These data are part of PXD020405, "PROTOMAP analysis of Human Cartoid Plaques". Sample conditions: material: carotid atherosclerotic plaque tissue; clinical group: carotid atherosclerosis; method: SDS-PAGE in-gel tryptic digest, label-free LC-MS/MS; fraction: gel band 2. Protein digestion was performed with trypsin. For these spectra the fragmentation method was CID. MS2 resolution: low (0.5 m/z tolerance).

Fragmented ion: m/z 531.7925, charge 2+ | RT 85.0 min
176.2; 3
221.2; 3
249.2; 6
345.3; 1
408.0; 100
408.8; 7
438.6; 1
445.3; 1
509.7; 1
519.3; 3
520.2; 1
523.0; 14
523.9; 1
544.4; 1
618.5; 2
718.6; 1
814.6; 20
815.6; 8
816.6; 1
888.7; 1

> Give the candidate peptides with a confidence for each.
* FTPVVC[Propionamide]GLR - 90%

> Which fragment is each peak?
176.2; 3 ?
221.2; 3 a2
249.2; 6 b2
345.3; 1 y3
408.0; 100 y7++
408.8; 7 ?
438.6; 1 ?
445.3; 1 ?
509.7; 1 ?
519.3; 3 y4
520.2; 1 y4 M+1
523.0; 14 precursor-H2O++
523.9; 1 ?
544.4; 1 b5
618.5; 2 y5
718.6; 1 ?
814.6; 20 y7
815.6; 8 y7 M+1
816.6; 1 ?
888.7; 1 ?

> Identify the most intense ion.
m/z 408.0 corresponds to y7++, i.e. the last 7 residues (PVVCGLR), charge 2+.

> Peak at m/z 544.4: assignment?
m/z 544.4, ion b5, the first 5 residues (FTPVV), charge 1+.

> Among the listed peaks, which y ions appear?
y3, y4, y5 and y7.